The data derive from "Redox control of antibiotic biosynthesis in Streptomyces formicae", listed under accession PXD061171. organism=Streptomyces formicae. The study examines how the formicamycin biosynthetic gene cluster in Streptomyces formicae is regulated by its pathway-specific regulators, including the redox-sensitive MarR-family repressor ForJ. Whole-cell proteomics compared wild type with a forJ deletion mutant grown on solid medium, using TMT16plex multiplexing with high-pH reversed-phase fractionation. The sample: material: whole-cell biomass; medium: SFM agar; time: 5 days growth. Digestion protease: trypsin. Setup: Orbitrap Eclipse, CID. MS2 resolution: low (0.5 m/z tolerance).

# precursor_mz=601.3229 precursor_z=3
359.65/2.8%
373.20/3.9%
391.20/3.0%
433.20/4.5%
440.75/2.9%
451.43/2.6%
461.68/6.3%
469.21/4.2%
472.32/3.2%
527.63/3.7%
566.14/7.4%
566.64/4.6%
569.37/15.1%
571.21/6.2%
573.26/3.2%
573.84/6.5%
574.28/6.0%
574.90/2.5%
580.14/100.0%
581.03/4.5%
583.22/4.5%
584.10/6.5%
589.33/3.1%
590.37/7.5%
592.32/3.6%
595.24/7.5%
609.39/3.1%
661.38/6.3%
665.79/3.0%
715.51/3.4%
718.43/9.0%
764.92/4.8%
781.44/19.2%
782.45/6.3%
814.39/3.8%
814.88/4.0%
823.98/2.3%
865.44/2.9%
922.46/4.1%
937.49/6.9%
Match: [TMTpro]-DVAAGM[Oxidation]GVGDHVVVR - 0.99
Formula: C70[13C]7H129N21[15N]2O24S
Precursor error: -0.5 ppm
Matched intensity: 33%
Bonds covered: 11 of 14
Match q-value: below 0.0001
Protein match: Glutamate-1-semialdehyde aminotransferase (KY5_0147c, A0A291Q0Z0)
Protein's organism: Streptomyces formicae
Measured neutral mass: 1800.947 Da
Order not shown by the fragments: D1-A3, G9-D10
Interpreted peaks:
359.65/2.8% [n/a]
373.20/3.9% [y3]
391.20/3.0% [y7^2]
433.20/4.5% [n/a]
440.75/2.9% [y8^2]
451.43/2.6% [n/a]
461.68/6.3% [n/a]
469.21/4.2% [y9^2]
472.32/3.2% [y4]
527.63/3.7% [n/a]
566.14/7.4% [n/a]
566.64/4.6% [n/a]
569.37/15.1% [n/a]
571.21/6.2% [n/a]
573.26/3.2% [n/a]
573.84/6.5% [n/a]
574.28/6.0% [n/a]
574.90/2.5% [n/a]
580.14/100.0% [n/a]
581.03/4.5% [n/a]
583.22/4.5% [n/a]
584.10/6.5% [n/a]
589.33/3.1% [n/a]
590.37/7.5% [b3]
592.32/3.6% [y5-NH3]
595.24/7.5% [n/a]
609.39/3.1% [y5]
661.38/6.3% [b4]
665.79/3.0% [b11^2]
715.51/3.4% [b12^2]
718.43/9.0% [b5]
764.92/4.8% [b13^2]
781.44/19.2% [y7]
782.45/6.3% [y7 iso1]
814.39/3.8% [b14^2]
814.88/4.0% [n/a]
823.98/2.3% [n/a]
865.44/2.9% [b6]
922.46/4.1% [b7]
937.49/6.9% [y9]